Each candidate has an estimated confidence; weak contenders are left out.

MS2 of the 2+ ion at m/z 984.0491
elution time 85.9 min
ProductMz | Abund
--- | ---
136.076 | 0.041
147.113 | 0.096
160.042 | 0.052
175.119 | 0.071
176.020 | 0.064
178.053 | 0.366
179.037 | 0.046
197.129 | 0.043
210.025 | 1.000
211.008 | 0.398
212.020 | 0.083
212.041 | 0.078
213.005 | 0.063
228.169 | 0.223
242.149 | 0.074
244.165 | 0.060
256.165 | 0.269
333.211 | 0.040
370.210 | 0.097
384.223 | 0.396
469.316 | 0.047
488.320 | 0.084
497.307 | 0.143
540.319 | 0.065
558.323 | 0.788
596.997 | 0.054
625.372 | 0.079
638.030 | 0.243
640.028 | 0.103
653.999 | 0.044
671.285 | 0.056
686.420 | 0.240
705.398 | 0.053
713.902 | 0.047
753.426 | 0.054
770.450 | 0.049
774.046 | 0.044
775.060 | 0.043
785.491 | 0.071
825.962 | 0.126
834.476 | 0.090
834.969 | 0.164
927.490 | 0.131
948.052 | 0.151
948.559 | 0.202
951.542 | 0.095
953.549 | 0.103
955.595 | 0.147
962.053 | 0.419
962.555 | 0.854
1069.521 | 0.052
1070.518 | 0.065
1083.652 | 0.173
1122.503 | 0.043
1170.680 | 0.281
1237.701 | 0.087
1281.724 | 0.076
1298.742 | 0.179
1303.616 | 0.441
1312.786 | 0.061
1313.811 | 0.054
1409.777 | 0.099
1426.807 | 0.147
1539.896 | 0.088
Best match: QVQLQQSGAELVKPGASVK, 90%
Mods: none
Theoretical neutral mass: 1966.0847 Da
Precursor mass error: -0.6 ppm
Share of listed intensity explained: 18%
Bond coverage: 6 of 18
Measured neutral mass: 1966.084 Da
Stretches of unproven order: Q1-E10, P14-A16, S17-V18
Interpreted peaks:
147.113,y(1)
228.169,y(2)-H2O
333.211,y(3)
540.319,y(6)-H2O
558.323,y(6)
686.420,y(7)
705.398,b(13) 2+
785.491,y(8)
1069.521,b(10)
1070.518,b(10) M+1
1409.777,b(13)

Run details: Organisms in this study: Homo sapiens and Mus musculus. Digested with trypsin. Note that the instrument was Q Exactive.